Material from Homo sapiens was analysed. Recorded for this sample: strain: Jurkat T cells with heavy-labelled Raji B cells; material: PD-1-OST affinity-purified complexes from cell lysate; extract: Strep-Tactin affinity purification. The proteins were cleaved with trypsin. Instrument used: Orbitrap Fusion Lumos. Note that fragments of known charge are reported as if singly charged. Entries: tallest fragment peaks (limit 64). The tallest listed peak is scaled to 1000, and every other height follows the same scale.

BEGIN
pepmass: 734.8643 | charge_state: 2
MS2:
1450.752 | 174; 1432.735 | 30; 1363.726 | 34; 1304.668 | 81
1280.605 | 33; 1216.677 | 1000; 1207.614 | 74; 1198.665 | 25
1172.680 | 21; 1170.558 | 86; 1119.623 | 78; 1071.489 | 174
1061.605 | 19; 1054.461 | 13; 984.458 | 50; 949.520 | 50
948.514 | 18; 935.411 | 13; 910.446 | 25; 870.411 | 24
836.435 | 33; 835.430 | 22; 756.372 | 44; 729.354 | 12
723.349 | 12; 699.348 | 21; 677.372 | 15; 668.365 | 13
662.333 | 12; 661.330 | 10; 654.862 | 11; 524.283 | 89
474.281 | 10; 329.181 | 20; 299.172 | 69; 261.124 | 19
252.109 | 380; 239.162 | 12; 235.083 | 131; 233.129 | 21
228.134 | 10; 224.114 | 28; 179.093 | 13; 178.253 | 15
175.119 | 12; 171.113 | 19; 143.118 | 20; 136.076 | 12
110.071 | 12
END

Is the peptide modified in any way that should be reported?
Yes, modified as follows: carbamidomethylation on C10 and a heavy SILAC label on R14.

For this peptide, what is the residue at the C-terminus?
Arginine, i.e. R.

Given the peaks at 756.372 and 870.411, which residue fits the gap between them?
The difference is 114.039, which corresponds to asparagine (N), residue mass 114.043.

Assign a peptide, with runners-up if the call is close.
GIQVSNNGPC[+57.0215]LGSR[+10.0083] (near certain)

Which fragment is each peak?
329.18	y3+
699.35	y6+
756.37	y7+
870.41	y8+
984.46	y9+
1071.49	y10+
1170.56	y11+
171.11	b2+
299.17	b3+
1054.46	y10-NH3+
1280.61	y12-H2O+
143.12	a2+

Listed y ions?
y3, y6, y7, y8, y9, y10 and y11.